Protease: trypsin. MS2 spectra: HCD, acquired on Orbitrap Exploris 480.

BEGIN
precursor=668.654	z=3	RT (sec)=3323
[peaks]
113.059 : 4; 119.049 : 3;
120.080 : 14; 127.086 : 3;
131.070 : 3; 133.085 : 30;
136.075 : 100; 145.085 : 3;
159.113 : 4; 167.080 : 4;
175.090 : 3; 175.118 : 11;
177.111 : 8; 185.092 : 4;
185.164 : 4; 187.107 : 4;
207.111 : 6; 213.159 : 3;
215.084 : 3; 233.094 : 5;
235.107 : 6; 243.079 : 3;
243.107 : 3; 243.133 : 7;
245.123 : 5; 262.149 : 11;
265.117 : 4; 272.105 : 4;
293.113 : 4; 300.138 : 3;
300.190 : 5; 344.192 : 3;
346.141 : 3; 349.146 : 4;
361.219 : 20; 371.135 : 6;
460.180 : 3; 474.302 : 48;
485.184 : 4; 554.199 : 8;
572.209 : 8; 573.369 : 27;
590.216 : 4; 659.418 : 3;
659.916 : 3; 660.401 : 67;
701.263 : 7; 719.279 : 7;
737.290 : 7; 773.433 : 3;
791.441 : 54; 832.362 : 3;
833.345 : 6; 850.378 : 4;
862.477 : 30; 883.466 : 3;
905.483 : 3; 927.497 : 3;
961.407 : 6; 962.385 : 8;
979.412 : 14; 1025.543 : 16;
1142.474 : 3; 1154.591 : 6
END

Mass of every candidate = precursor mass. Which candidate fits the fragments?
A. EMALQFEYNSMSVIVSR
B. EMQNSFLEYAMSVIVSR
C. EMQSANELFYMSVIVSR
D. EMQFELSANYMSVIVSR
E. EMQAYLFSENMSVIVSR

B, which is EMQNSFLEYAMSVIVSR.

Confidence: near certain, 99%
Fragment assignments: immonium Y at 136.075, y6+ at 660.401, y7+ at 791.441, y4+ at 474.302, y8+ at 862.477, y5+ at 573.369, y3+ at 361.219, y9+ at 1025.543, immonium F at 120.080, b8+ at 979.412, y1+ at 175.118, y2+ at 262.149, b8-NH3+ at 962.385, b5-H2O+ at 572.209, b6+ at 737.290, b6-H2O+ at 719.279, LE internal at 243.133, y10+ at 1154.591, SF-CO internal at 207.111, SF internal at 235.107, b3-H2O+ at 371.135, b8-H2O+ at 961.407, b7-NH3+ at 833.345, y2-NH3+ at 245.123, a2+ at 233.094, SVI internal at 300.190, b5+ at 590.216, NSF internal at 349.146, VI-CO internal at 185.164, SV internal at 187.107, b4-H2O+ at 485.184, SV-CO internal at 159.113, EY-CO internal at 265.117, EY internal at 293.113, b7+ at 850.378, b7-H2O+ at 832.362, y7-H2O+ at 773.433, VI internal at 213.159, QN internal at 243.107, b2-H2O+ at 243.079, y3-NH3+ at 344.192, b9+ at 1142.474